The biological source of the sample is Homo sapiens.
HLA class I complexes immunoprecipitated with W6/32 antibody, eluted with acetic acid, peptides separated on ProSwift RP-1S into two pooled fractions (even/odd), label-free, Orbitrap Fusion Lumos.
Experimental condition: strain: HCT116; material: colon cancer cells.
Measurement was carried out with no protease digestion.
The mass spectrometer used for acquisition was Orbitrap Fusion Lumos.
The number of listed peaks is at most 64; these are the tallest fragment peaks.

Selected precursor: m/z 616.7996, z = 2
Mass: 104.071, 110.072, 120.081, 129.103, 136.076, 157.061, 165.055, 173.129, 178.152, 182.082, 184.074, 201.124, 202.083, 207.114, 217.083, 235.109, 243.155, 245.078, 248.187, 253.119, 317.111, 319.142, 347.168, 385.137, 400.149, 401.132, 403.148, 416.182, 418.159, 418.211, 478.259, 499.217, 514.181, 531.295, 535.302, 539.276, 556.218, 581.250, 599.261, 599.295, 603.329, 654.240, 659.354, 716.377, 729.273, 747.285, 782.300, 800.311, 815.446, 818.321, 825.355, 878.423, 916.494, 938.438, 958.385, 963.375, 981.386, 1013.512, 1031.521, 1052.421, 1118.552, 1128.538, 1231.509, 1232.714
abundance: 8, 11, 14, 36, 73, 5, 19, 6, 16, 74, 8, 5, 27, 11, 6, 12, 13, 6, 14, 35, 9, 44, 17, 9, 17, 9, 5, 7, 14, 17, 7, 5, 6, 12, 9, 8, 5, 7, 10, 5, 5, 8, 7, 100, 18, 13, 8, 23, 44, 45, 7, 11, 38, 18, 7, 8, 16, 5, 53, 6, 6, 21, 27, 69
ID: NSDTVGQIVHY (confident)
PTMs: none | Molecular formula: C53H81N15O19 | Matched intensity: 50% | Bond coverage: 10 of 10 | Protein: RELT-like protein 1 (RELL1, Q8IUW5) | Protein positions: 113-123
Ions assigned: 110.072 (imm H); 136.076 (imm Y); 173.129 (internal TV-CO); 182.082 (y1); 184.074 (b2-H2O); 201.124 (internal TV); 202.083 (b2); 217.083 (internal DT); 317.111 (b3); 319.142 (y2); 400.149 (b4-H2O); 401.132 (b4-NH3); 418.159 (b4); 418.211 (y3); 499.217 (b5-H2O); 531.295 (y4); 659.354 (y5); 716.377 (y6); 815.446 (y7); 916.494 (y8); 1013.512 (y9-H2O); 1031.521 (y9); 1118.552 (y10)